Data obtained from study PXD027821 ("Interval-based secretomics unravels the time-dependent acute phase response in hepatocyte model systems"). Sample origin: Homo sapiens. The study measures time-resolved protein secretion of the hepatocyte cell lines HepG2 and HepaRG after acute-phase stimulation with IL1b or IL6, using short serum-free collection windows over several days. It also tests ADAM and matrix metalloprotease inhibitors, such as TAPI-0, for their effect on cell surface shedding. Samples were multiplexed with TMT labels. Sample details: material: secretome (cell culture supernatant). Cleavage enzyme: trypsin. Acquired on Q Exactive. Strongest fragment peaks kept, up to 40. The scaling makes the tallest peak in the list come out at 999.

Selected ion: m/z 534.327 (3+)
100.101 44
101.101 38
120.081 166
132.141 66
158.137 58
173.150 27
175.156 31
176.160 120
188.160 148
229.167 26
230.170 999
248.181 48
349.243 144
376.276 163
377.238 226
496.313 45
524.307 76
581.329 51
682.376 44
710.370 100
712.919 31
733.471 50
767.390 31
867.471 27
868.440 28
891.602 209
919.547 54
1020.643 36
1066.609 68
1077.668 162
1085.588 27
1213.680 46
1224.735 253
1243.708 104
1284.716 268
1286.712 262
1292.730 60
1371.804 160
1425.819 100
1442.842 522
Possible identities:
1. (tmt)-FFGEGTK(tmt)K(tmt) [99%]
Calculated monoisotopic mass: 1599.9593 Da
Matched intensity: 53%
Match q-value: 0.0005
From protein: Apolipoprotein B-100 (APOB, P04114)
Species: Homo sapiens
Neutral mass: 1599.959 Da
Identified fragments:
120.081  imm(F)
230.170  cleaved tag
349.243  a1
376.276  y1
377.238  b1
496.313  a2
524.307  b2
581.329  b3
682.376  a4
710.370  b4
767.390  b5
868.440  b6
891.602  y4
1020.643  y5
1077.668  y6
1224.735  y7